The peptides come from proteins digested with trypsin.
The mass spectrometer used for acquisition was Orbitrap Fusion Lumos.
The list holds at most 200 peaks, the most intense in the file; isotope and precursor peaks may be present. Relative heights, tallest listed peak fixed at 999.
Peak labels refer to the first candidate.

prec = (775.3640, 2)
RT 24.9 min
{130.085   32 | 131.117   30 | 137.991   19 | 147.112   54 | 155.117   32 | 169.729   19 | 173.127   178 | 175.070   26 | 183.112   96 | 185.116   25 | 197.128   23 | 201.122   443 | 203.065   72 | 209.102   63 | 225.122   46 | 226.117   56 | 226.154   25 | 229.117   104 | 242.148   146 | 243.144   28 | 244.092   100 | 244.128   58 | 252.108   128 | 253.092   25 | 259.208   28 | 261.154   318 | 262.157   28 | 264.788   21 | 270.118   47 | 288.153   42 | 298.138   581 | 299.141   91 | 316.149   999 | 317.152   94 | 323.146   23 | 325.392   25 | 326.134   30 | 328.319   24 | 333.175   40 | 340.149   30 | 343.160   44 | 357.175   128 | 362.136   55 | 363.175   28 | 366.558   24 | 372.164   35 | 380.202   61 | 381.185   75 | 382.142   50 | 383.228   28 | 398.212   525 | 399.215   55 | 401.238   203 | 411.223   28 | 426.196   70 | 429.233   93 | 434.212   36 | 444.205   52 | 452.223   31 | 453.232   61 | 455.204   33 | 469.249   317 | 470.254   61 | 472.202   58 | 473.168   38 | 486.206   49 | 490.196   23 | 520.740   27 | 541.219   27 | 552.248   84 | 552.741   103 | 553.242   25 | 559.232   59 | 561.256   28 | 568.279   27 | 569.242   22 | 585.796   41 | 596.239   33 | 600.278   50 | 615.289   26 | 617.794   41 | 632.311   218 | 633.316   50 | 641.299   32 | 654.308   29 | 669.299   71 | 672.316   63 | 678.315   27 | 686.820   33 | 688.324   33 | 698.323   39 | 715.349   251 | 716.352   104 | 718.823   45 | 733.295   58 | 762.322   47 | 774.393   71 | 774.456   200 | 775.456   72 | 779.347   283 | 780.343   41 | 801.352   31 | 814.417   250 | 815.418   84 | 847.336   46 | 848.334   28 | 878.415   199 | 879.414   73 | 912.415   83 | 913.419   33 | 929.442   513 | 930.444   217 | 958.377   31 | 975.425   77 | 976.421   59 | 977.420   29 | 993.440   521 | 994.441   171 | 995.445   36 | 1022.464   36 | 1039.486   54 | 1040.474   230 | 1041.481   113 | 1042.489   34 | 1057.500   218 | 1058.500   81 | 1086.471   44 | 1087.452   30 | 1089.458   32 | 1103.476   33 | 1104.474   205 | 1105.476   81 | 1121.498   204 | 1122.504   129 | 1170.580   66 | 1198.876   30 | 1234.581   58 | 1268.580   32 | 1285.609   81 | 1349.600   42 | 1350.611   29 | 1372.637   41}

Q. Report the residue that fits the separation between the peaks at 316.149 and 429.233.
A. Gap 113.084: leucine or isoleucine (L/I), residue mass 113.084.

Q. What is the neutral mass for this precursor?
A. 1548.713 Da = 2 × (m/z − 1.00728).

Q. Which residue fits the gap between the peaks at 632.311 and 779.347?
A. The two peaks differ by 147.036; this matches methionine (M) with oxidation, residue mass 147.035.

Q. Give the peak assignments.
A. [(316.149, "b3"), (298.138, "b3-H2O"), (398.212, "y3"), (993.440, "y8"), (929.442, "y8-CH4SO"), (201.122, "b2"), (261.154, "y2"), (469.249, "y4"), (779.347, "y6"), (715.349, "y6-CH4SO"), (814.417, "y7-CH4SO"), (632.311, "y5"), (1057.500, "y9-CH4SO"), (930.444, "y8-CH4SO iso1"), (1104.474, "y9-NH3"), (1121.498, "y9"), (401.238, "a4"), (878.415, "y7"), (173.127, "a2"), (994.441, "y8 iso1"), (242.148, "internal LQ"), (1122.504, "y9 iso1"), (252.108, "internal HN"), (357.175, "internal DLQ"), (229.117, "internal DL"), (716.352, "y6-CH4SO iso1"), (552.741, "y9-NH3 2+"), (244.092, "internal QD"), (183.112, "b2-H2O"), (317.152, "b3 iso1"), (429.233, "b4"), (299.141, "b3-H2O iso1"), (815.418, "y7-CH4SO iso1"), (552.248, "y9-H2O 2+"), (1285.609, "y11-CH4SO"), (1105.476, "y9-NH3 iso1"), (1058.500, "y9-CH4SO iso1"), (975.425, "y8-H2O"), (381.185, "y3-NH3"), (879.414, "y7 iso1"), (203.065, "internal SD"), (1170.580, "y10-CH4SO"), (672.316, "b6"), (209.102, "internal AH"), (470.254, "y4 iso1"), (380.202, "y3-H2O"), (976.421, "y8-H2O iso1"), (1234.581, "y10"), (472.202, "internal DLQD"), (244.128, "y2-NH3"), (399.215, "y3 iso1"), (362.136, "internal DVM[Oxidation]"), (147.112, "y1"), (444.205, "internal SDLQ"), (382.142, "internal M[Oxidation]YA"), (633.316, "y5 iso1"), (486.206, "internal YAHN"), (762.322, "y6-NH3"), (718.823, "y12 2+"), (343.160, "internal QDV"), (1349.600, "y11"), (288.153, "a3"), (1372.637, "y12-CH4SO"), (585.796, "y10-CH4SO 2+"), (617.794, "y10 2+"), (995.445, "y8 iso2"), (372.164, "internal YAH"), (686.820, "y12-CH4SO 2+"), (130.085, "y1-NH3"), (452.223, "y4-NH3"), (1350.611, "y11 iso1"), (654.308, "b6-H2O"), (977.420, "y8-H2O iso2"), (561.256, "y9 2+"), (411.223, "b4-H2O"), (243.144, "y2-H2O"), (262.157, "y2 iso1"), (175.070, "internal SD-CO"), (615.289, "y5-NH3"), (553.242, "y9-NH3 2+ iso1"), (323.146, "internal AHN"), (490.196, "internal QDVM[Oxidation]")]

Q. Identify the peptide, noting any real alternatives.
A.
- LSDLQDVM[Oxidation]YAHNK - confident, 99%

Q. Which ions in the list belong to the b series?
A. b2, b3, b4 and b6.

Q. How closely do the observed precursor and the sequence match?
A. The m/z calculates to 775.3694, so the error is -7.0 ppm.

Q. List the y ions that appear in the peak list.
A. y1, y2, y3, y4, y5, y6, y7, y8, y9, y10, y11 and y12.